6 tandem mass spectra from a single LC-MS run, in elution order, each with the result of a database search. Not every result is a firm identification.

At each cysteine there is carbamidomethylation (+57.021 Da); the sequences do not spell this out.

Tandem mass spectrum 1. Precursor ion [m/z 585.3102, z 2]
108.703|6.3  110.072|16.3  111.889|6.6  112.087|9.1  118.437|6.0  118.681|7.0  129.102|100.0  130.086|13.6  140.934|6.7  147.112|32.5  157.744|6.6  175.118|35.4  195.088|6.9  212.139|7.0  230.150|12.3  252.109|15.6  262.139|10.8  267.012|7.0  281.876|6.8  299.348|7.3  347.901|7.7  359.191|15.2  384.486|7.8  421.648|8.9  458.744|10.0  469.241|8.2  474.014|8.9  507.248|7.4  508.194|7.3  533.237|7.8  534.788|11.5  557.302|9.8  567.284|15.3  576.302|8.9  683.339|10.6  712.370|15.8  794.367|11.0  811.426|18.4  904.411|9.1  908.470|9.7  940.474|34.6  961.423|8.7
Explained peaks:
mz,ion
147.112,y1 +K
262.139,y2 +D
712.370,y6
811.426,y7 +V
940.474,y8 +E
534.788,y9^2+ +K
230.150,b2 +TK
359.191,b3 +E
908.470,b8
129.102,y1-H2O
130.086,y1-NH3
557.302,y5-H2O
212.139,b2-H2O
576.302,precursor-H2O^2+
110.072,imm. H
Likeliest peptide: TKEVHEALDK, 0.95
Elemental formula: C50H84N14O18 | Calculated monoisotopic mass: 1168.6088 Da | Explained intensity: 55% | Bonds covered: 6 of 9 | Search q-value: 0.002 | Precursor neutral mass: 1168.606 Da | Order not fixed by the main ion series: H5-L8

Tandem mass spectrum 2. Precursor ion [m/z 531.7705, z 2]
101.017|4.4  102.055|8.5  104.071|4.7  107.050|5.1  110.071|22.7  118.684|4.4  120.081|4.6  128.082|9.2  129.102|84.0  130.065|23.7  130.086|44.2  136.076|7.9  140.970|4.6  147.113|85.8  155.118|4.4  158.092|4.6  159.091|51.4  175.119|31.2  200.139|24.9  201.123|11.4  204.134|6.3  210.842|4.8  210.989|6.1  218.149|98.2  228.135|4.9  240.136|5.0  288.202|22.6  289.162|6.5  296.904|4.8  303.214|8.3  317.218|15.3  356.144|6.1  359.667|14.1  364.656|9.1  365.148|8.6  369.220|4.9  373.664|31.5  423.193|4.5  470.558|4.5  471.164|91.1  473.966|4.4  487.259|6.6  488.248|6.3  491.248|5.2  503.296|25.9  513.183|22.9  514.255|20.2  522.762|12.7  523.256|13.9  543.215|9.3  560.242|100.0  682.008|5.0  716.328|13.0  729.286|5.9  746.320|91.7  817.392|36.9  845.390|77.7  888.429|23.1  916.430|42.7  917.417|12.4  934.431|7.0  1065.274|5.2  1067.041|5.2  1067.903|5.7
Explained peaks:
mz,ion
147.113,y1 +K
218.149,y2 +A
317.218,y3 +V
503.296,y4 +W
560.242,b5
746.320,b6 +W
373.664,b6^2+
845.390,b7 +V
423.193,b7^2+
916.430,b8 +A
129.102,y1-H2O
130.086,y1-NH3
200.139,y2-H2O
201.123,y2-NH3
543.215,b5-NH3
364.656,b6-H2O^2+
365.148,b6-NH3^2+
817.392,a7
888.429,a8
522.762,precursor-H2O^2+
523.256,precursor-NH3^2+
159.091,imm. W
Likeliest peptide: RSSNDWVAK, 0.80
Precursor neutral mass: 1061.526 Da

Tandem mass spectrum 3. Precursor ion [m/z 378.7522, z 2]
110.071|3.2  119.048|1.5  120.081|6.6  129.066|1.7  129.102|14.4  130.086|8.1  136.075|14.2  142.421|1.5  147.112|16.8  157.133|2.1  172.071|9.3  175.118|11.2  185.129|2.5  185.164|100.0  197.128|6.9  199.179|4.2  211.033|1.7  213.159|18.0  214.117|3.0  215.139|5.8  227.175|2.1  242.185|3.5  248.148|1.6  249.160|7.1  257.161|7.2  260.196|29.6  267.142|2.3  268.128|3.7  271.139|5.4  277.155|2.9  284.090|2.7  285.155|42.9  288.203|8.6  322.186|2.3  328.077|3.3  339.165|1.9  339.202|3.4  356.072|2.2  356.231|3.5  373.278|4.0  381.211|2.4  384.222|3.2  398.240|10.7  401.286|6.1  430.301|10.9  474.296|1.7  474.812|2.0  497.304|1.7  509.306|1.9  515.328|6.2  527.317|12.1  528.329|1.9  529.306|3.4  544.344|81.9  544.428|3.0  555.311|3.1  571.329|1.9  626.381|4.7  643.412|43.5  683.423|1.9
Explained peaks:
mz,ion
147.112,y1 +K
260.196,y2 +L
373.278,y3 +L
430.301,y4 +G
544.344,y5 +N
643.412,y6 +V
213.159,b2 +LV
384.222,b4 +NG
497.304,b5 +L
129.102,y1-H2O
130.086,y1-NH3
242.185,y2-H2O
527.317,y5-NH3
626.381,y6-NH3
185.164,a2
172.071,int(NG)
199.179,int(LL-CO)
214.117,int(VN)
227.175,int(LL)
271.139,int(VNG)
285.155,int(NGL)
398.240,int(NGLL)
Likeliest peptide: LVNGLLK, 0.50; or LVNAVLK, 0.45
Precursor neutral mass: 755.490 Da

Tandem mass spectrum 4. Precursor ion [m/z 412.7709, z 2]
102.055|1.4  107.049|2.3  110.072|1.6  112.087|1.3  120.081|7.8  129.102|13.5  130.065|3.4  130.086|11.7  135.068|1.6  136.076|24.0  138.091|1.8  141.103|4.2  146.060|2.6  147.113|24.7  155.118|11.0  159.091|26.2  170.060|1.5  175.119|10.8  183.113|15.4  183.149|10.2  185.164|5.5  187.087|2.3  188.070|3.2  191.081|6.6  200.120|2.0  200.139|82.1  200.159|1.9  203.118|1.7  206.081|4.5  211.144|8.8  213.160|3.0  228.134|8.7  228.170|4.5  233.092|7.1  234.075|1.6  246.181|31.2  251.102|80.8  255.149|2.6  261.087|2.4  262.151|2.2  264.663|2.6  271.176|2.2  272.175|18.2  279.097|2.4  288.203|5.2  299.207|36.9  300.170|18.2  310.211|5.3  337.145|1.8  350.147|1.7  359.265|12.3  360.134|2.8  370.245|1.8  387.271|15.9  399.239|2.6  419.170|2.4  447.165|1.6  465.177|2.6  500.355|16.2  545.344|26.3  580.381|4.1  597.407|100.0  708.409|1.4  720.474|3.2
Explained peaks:
mz,ion
175.119,y1 +R
288.203,y2 +L
387.271,y3 +V
500.355,y4 +L
597.407,y5 +P
299.207,y5^2+
228.134,b2 +NL
271.176,y2-NH3
370.245,y3-NH3
580.381,y5-NH3
200.139,a2
310.211,int(PLV)
112.087,imm. R-NH3
Likeliest peptide: NLPLVLR, 0.90
Elemental formula: C38H69N11O9 | Calculated monoisotopic mass: 823.5280 Da | Explained intensity: 40% | Bonds covered: 5 of 6 | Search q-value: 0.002 | Precursor neutral mass: 823.527 Da | Order not fixed by the main ion series: N1-L2

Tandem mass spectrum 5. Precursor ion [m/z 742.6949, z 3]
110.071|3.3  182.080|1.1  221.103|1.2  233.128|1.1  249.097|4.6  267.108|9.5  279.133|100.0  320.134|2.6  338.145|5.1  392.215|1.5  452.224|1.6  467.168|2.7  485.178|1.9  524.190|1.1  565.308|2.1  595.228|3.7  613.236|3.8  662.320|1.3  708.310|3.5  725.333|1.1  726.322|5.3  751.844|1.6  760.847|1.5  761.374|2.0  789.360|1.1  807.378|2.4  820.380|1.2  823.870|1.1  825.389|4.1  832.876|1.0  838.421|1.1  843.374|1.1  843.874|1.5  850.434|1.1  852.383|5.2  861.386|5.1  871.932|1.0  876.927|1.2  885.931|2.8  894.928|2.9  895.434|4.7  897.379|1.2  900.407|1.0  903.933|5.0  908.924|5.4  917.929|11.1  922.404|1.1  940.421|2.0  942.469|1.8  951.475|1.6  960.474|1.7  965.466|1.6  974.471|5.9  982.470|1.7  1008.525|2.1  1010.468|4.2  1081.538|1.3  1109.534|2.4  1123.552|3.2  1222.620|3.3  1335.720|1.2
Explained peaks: -
Likeliest peptide: no confident match
Precursor neutral mass: 2225.063 Da

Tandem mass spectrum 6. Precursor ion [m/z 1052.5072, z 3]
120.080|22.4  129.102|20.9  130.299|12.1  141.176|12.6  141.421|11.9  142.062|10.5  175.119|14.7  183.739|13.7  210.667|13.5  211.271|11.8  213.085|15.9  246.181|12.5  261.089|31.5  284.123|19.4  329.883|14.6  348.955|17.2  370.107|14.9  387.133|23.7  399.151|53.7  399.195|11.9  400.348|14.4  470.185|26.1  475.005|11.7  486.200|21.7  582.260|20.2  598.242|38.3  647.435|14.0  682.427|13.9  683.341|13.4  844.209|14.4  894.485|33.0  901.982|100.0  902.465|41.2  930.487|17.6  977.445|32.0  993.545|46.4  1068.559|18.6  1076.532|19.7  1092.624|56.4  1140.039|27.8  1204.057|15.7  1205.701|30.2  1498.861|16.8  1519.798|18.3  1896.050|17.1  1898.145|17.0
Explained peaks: -
Likeliest peptide: no reliable match
Precursor neutral mass: 3154.500 Da

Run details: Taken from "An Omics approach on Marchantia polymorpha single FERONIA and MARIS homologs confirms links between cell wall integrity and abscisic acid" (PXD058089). Source organism: Marchantia polymorpha. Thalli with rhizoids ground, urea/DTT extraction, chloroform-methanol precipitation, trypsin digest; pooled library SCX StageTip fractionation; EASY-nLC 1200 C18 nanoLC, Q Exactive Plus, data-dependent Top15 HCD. Sample conditions: run type: fraction series; material: thallus with rhizoids; pooled conditions: Tak-1, Tak-2, Mpfer-1, Mpmri-1; extract: strong cation exchange fractionation; fraction: SCX fraction 8. Digestion was done with trypsin. Run on Q Exactive Plus, fragmented with HCD.